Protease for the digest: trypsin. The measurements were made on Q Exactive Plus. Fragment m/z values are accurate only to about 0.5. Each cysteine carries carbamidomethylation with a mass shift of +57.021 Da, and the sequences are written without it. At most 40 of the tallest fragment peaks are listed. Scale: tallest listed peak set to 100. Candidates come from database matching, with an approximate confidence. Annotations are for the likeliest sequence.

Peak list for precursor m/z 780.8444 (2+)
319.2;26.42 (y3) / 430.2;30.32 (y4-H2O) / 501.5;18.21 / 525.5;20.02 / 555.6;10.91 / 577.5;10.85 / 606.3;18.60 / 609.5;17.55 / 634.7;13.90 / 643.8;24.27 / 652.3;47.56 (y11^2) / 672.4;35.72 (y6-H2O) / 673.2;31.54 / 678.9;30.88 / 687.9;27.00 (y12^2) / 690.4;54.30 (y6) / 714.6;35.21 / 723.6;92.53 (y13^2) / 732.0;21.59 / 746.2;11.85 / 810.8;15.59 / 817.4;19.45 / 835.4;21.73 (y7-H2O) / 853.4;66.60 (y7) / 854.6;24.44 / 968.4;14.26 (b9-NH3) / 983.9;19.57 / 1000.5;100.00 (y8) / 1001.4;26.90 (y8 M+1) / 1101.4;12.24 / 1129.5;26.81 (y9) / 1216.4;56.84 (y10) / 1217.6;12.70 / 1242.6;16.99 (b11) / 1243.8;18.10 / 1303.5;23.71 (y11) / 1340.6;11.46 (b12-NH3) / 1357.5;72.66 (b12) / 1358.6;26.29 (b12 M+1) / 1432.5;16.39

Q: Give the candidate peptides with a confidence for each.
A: DAASSEFYNKEDGK
How sure: 99%

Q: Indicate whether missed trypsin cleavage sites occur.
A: 1: after K10.